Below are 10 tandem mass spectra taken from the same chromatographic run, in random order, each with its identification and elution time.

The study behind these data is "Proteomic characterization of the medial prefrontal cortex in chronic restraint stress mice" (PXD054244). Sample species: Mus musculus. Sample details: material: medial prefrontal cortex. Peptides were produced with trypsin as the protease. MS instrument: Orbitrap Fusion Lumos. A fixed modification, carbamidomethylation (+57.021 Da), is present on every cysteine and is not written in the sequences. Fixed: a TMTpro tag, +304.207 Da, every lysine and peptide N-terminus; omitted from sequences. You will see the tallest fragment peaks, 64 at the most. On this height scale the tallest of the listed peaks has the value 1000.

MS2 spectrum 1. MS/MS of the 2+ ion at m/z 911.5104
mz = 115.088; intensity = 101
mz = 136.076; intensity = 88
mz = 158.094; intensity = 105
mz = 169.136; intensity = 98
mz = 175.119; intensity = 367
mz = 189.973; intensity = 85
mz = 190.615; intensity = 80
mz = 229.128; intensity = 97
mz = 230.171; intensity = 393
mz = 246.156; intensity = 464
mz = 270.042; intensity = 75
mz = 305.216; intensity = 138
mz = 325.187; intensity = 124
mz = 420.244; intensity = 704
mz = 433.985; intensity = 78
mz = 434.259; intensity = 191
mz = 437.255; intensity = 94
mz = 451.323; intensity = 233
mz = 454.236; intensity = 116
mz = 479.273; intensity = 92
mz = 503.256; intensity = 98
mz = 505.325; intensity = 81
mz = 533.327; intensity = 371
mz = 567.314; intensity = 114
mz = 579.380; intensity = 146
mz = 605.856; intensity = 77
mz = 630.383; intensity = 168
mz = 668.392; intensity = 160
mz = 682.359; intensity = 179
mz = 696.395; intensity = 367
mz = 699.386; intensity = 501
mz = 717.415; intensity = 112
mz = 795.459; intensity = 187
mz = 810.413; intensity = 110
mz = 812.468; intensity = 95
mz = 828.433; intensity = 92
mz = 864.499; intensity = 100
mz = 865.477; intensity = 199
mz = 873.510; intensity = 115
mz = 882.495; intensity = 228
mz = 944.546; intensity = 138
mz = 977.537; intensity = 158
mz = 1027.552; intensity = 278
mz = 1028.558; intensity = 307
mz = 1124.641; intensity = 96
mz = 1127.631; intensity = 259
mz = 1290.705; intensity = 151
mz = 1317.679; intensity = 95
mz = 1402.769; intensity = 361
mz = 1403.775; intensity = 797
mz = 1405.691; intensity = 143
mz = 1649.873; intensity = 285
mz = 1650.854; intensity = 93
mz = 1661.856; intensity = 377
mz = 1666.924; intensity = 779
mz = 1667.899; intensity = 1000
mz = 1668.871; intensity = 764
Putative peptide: DLYVSIQPVQEAR
Match confidence: 0.99
Ions assigned:
  136.08 immonium Y
  158.09 y1-NH3
  175.12 y1
  229.13 y2-NH3
  246.16 y2
  305.22 cleaved tag
  325.19 internal-QPV
  420.24 b1
  503.26 y4
  505.33 a2
  533.33 b2
  668.39 a3
  682.36 y6-NH3
  696.40 b3
  699.39 y6
  795.46 b4
  810.41 y7-NH3
  882.50 b5
  1027.55 y9
  1028.56 y9 iso1
  1402.77 y12
RT: 41.0 min

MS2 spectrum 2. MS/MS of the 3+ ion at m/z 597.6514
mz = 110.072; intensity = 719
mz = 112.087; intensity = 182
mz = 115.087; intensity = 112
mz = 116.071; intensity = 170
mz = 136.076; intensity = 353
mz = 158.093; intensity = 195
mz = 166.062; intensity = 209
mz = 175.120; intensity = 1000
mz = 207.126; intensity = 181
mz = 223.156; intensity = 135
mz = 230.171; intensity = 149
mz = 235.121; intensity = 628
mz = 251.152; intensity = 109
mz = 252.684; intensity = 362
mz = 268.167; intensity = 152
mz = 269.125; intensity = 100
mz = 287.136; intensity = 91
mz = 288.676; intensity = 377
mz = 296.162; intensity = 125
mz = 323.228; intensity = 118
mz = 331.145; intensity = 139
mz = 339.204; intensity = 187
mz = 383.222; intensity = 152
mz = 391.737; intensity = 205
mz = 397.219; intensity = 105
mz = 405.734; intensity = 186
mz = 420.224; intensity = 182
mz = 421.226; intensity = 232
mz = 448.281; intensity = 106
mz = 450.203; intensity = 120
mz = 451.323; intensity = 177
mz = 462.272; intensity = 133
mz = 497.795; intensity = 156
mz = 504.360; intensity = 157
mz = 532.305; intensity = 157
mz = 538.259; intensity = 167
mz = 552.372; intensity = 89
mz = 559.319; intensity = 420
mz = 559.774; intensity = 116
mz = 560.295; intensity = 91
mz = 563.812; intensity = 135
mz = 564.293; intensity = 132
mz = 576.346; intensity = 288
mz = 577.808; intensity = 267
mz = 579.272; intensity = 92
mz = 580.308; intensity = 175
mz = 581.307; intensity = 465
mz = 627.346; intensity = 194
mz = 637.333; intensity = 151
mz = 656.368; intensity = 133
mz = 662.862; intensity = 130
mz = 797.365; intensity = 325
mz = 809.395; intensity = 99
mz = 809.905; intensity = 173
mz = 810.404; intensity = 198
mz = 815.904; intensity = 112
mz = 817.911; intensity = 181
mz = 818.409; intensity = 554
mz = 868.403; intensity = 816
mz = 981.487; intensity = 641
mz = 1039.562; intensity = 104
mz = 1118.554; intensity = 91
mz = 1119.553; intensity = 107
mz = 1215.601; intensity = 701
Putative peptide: RDPHLACVAYER
Match confidence: 0.99
Ions assigned:
  110.07 immonium H
  112.09 immonium R-NH3
  136.08 immonium Y
  158.09 y1-NH3
  175.12 y1
  207.13 internal-PH-CO
  223.16 internal-HL-CO
  235.12 internal-PH
  251.15 internal-HL
  287.14 y2-NH3
  288.68 b2++
  331.15 internal-ACV
  397.22 b4-NH3++
  405.73 b4++
  450.20 y3-NH3
  462.27 b5++
  497.80 b6++
  538.26 y4
  559.32 b2-NH3
  559.77 y9++
  576.35 b2
  577.81 b7++
  579.27 internal-PHLAC
  627.35 b8++
  637.33 y5
  656.37 b3-NH3
  662.86 b9++
  797.37 y6
  868.40 y7
  981.49 y8
  1118.55 y9
  1119.55 y9 iso1
  1215.60 y10
RT: 22.4 min

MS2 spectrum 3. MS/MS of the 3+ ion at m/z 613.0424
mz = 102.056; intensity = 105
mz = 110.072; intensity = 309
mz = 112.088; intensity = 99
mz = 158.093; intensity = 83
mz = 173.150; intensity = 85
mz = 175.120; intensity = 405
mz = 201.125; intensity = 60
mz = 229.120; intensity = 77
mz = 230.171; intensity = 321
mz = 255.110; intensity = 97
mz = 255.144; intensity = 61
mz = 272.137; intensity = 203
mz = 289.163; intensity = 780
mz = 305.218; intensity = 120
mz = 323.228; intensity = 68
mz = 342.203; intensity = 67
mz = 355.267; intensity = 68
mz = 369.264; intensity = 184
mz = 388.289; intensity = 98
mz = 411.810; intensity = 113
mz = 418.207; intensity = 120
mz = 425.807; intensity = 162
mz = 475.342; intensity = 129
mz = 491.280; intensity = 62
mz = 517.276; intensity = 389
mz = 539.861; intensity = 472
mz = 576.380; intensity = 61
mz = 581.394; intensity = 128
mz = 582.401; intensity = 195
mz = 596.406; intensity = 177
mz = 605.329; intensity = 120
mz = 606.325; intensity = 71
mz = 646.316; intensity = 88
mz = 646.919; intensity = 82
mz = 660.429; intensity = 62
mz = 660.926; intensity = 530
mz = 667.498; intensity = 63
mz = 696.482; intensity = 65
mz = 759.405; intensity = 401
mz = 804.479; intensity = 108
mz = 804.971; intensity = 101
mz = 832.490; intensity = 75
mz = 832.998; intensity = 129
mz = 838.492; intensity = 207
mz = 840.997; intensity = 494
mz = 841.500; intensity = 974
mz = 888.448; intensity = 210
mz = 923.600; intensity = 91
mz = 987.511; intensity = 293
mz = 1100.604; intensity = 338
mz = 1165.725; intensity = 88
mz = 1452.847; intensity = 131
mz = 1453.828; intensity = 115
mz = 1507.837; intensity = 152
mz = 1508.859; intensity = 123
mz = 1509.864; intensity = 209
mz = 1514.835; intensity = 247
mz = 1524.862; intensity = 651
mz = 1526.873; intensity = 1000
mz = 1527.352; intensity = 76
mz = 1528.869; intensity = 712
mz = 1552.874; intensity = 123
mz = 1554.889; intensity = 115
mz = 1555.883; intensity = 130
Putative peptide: KIVELEVENR
Match confidence: 0.99
Ions assigned:
  102.06 immonium E
  112.09 immonium R-NH3
  158.09 y1-NH3
  175.12 y1
  272.14 y2-NH3
  289.16 y2
  305.22 cleaved tag
  342.20 internal-IVE
  369.26 b1++
  418.21 y3
  425.81 b2++
  475.34 b3++
  517.28 y4
  539.86 b4++
  596.41 b5++
  646.32 y5
  660.93 b6++
  759.41 y6
  888.45 y7
  987.51 y8
  1100.60 y9
RT: 34.5 min

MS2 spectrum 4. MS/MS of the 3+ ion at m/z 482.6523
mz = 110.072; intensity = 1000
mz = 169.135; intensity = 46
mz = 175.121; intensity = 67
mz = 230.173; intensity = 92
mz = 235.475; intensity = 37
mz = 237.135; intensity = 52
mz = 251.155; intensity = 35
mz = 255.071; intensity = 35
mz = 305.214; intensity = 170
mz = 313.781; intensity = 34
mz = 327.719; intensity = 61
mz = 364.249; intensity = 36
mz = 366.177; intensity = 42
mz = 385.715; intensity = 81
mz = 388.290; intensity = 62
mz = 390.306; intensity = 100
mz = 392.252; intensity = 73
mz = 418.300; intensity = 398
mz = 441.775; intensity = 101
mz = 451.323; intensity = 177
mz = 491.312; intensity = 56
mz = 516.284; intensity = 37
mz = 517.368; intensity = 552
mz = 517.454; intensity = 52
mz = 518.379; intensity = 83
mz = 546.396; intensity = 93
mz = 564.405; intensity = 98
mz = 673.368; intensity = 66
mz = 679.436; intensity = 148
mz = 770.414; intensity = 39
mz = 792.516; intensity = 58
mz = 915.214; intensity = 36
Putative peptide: IVHLDLK
Match confidence: 0.85
Competing matches: LVHLDLK [0.15]
The I/L forms fit the peaks equally well.
Ions assigned under the best match:
  110.07 immonium H
  237.14 internal-VH
  305.21 cleaved tag
  327.72 b3++
  366.18 internal-HLD
  390.31 a1
  418.30 b1
  441.78 b5++
  451.32 y1
  517.37 b2
  546.40 y2-H2O
  564.41 y2
  679.44 y3
  792.52 y4
RT: 38.0 min

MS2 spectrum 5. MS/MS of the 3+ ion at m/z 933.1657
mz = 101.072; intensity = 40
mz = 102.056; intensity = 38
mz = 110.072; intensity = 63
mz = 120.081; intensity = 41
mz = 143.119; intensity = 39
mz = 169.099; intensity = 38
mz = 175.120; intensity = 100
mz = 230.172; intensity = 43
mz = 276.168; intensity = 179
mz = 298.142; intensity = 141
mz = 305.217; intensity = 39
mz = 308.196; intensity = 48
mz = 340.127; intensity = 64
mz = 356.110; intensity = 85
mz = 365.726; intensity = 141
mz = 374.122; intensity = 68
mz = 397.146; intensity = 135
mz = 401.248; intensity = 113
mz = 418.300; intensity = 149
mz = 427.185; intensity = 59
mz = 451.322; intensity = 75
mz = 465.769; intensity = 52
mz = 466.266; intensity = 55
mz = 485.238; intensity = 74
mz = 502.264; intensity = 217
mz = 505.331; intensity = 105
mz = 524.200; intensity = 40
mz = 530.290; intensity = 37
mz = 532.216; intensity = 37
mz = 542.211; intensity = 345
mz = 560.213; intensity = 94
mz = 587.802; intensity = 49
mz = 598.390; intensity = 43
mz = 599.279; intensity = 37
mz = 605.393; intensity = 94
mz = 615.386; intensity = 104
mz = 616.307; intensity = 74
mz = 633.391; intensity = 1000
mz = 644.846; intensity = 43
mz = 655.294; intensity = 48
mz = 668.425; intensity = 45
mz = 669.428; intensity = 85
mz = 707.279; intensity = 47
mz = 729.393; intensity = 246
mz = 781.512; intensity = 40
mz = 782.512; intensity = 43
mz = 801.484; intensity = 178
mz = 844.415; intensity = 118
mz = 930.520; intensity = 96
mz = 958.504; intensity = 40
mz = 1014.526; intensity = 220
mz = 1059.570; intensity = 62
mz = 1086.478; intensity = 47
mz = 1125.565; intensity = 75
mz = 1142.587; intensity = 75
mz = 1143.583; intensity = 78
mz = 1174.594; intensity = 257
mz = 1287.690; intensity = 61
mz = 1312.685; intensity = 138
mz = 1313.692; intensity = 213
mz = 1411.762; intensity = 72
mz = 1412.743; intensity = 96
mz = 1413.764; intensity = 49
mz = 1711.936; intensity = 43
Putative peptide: LSQPAEEDLVVGLQGLDLNPETR
Match confidence: 0.90
Ions assigned:
  101.07 immonium Q
  102.06 immonium E
  169.10 internal-PA
  175.12 y1
  276.17 y2
  298.14 internal-PAE
  305.22 cleaved tag
  356.11 internal-EED-H2O
  374.12 internal-EED
  418.30 b1
  427.19 internal-PAEE
  485.24 y4-NH3
  502.26 y4
  505.33 b2
  542.21 internal-PAEED
  599.28 y5-NH3
  605.39 a3
  615.39 b3-H2O
  616.31 y5
  633.39 b3
  655.29 internal-PAEEDL
  729.39 y6
  801.48 b5
  844.42 y7
  930.52 b6
  1014.53 y9
  1059.57 b7
  1125.57 y10-NH3
  1142.59 y10
  1143.58 y10 iso1
  1174.59 b8
  1287.69 b9
  1312.69 y12
  1313.69 y12 iso1
  1411.76 y13
RT: 57.3 min

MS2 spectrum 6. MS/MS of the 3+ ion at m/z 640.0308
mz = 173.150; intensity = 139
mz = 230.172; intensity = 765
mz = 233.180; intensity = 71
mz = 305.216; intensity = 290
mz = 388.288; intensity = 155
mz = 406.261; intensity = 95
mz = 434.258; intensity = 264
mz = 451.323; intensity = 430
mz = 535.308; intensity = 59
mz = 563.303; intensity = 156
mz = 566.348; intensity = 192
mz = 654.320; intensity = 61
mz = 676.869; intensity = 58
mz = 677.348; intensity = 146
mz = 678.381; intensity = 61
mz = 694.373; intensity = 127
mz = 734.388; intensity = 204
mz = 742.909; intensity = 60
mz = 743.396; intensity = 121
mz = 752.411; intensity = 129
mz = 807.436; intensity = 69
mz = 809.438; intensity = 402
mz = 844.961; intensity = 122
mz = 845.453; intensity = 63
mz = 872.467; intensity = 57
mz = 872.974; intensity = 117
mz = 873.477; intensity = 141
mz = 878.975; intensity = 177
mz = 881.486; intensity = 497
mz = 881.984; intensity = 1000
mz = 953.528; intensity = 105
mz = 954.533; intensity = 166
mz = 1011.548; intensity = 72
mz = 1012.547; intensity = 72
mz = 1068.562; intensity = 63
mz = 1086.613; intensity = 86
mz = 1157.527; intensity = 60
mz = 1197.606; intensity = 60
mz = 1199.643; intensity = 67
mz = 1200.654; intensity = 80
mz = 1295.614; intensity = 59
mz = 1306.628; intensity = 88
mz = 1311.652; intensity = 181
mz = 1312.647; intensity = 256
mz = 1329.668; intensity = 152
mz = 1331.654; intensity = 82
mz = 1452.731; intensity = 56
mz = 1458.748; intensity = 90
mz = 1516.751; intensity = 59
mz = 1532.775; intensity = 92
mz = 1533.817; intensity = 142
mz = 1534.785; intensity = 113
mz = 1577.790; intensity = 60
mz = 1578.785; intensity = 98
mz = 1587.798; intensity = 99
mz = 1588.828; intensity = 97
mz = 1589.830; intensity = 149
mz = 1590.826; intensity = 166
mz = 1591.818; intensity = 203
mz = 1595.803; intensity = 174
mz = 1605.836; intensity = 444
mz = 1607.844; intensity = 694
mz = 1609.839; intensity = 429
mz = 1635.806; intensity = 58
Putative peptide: EENKGGEDK
Match confidence: 0.99
Ions assigned:
  305.22 cleaved tag
  406.26 a1
  434.26 b1
  451.32 y1
  535.31 a2
  563.30 b2
  566.35 y2
  676.87 b7++
  677.35 b3
  678.38 y7++
  734.39 b8++
  742.91 y8++
  752.41 y4
  809.44 y5
RT: 20.8 min

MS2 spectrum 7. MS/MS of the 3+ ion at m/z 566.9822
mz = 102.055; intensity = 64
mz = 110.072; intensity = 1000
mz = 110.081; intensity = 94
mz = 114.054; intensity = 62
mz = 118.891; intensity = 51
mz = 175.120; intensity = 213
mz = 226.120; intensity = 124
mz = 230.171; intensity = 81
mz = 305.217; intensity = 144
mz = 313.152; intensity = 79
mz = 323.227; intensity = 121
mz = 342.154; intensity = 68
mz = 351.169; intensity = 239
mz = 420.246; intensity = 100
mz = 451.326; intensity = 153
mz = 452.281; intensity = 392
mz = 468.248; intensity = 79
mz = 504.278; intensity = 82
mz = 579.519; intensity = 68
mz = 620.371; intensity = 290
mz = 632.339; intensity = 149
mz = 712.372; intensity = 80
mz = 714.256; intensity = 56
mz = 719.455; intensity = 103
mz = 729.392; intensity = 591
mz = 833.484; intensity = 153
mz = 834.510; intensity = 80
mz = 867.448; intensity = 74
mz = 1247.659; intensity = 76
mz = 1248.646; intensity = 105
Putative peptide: FPAVNHPQSLER
Match confidence: 0.99
Ions assigned:
  102.06 immonium E
  110.07 immonium H
  175.12 y1
  226.12 internal-PQ
  305.22 cleaved tag
  313.15 internal-PQS
  452.28 b1
  504.28 y4
  620.37 b3
  632.34 y5
  712.37 y6-NH3
  719.46 b4
  729.39 y6
  833.48 b5
  1247.66 y11
RT: 29.4 min

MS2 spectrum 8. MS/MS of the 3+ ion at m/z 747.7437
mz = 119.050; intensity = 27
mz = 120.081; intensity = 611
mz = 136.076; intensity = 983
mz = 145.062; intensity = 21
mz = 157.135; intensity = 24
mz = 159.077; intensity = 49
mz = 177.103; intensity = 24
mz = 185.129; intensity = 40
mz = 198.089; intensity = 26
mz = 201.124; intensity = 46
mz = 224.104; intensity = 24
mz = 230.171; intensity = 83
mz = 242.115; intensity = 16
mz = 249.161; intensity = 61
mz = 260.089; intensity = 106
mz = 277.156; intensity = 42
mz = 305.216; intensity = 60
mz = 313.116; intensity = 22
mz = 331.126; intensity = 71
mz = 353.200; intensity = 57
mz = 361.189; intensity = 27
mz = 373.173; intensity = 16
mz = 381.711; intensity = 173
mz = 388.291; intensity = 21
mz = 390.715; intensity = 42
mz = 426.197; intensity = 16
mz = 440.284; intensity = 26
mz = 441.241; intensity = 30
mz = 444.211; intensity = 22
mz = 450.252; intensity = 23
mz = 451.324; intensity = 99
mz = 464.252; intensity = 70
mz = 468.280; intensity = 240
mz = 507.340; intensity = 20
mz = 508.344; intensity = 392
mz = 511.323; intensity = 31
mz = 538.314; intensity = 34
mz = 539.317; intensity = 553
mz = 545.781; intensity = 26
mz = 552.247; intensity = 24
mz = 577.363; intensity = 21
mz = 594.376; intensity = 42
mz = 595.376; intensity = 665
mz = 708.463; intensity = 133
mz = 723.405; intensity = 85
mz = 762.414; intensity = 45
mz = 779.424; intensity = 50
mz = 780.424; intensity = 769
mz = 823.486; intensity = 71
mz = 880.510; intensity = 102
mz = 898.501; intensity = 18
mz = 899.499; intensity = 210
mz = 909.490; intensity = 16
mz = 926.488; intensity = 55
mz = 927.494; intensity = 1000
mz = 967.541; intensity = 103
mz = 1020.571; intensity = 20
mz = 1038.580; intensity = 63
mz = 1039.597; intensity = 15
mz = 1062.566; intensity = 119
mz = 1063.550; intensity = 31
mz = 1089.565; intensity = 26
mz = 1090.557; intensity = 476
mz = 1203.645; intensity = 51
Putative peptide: YAPSGFYIASGDISGK
Match confidence: 0.99
Ions assigned:
  120.08 immonium F
  136.08 immonium Y
  145.06 internal-SG
  157.14 internal-IA-CO
  159.08 internal-AS
  185.13 internal-IA
  201.12 internal-IS
  224.10 internal-PSG-H2O
  242.12 internal-PSG
  249.16 internal-YI-CO
  260.09 internal-SGD
  277.16 internal-YI
  305.22 cleaved tag
  331.13 internal-ASGD
  373.17 internal-SGDI
  440.28 a1
  451.32 y1
  468.28 b1
  508.34 y2
  511.32 a2
  539.32 b2
  552.25 internal-PSGFY
  577.36 y3-H2O
  595.38 y3
  708.46 y4
  723.41 b4
  762.41 b5-H2O
  780.42 b5
  823.49 y5
  880.51 y6
  899.50 a6
  909.49 b6-H2O
  927.49 b6
  967.54 y7
  1020.57 y8-H2O
  1038.58 y8
  1062.57 a7
  1090.56 b7
  1203.65 b8
RT: 45.8 min

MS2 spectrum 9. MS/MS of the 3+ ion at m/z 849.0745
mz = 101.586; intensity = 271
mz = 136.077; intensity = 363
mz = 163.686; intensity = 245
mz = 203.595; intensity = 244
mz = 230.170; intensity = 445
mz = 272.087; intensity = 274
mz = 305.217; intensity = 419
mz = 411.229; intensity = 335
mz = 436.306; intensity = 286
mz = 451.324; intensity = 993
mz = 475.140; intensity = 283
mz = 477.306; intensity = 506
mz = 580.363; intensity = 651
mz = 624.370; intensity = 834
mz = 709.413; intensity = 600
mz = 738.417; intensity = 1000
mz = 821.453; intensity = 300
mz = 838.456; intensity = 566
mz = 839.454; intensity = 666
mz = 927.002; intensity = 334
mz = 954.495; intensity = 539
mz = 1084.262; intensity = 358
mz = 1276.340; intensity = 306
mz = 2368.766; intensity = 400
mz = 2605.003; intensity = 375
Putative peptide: TAFNTDQGSACSYEEEK
Match confidence: 0.99
Ions assigned:
  136.08 immonium Y
  305.22 cleaved tag
  451.32 y1
  477.31 b2
  580.36 y2
  624.37 b3
  709.41 y3
  738.42 b4
  821.45 b5-H2O
  838.46 y4
  839.45 b5
  954.50 b6
RT: 32.0 min

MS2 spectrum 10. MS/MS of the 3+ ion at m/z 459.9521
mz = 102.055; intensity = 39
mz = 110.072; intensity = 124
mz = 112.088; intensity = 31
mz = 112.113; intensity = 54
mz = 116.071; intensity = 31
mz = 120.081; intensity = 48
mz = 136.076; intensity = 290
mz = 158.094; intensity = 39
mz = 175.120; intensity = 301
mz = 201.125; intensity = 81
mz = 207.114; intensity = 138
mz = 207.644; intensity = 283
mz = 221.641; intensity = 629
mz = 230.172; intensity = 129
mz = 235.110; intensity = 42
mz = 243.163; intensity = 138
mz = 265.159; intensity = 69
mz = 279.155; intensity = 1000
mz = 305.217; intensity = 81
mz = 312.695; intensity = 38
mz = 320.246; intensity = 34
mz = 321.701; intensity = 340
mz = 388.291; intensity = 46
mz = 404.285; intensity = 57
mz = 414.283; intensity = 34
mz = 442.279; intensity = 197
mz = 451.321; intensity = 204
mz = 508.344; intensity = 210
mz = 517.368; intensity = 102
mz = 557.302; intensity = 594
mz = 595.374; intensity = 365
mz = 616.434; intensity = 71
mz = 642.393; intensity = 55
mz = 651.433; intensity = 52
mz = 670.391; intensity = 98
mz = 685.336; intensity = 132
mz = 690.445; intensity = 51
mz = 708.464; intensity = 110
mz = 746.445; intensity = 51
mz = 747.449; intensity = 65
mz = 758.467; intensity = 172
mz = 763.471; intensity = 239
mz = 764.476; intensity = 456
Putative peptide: HDILSGK
Match confidence: 0.99
Ions assigned:
  110.07 immonium H
  201.13 internal-LS
  221.64 b1++
  279.16 b2++
  305.22 cleaved tag
  414.28 a1
  442.28 b1
  451.32 y1
  508.34 y2
  557.30 b2
  595.37 y3
  642.39 a3
  670.39 b3
  690.45 y4-H2O
  708.46 y4
RT: 27.1 min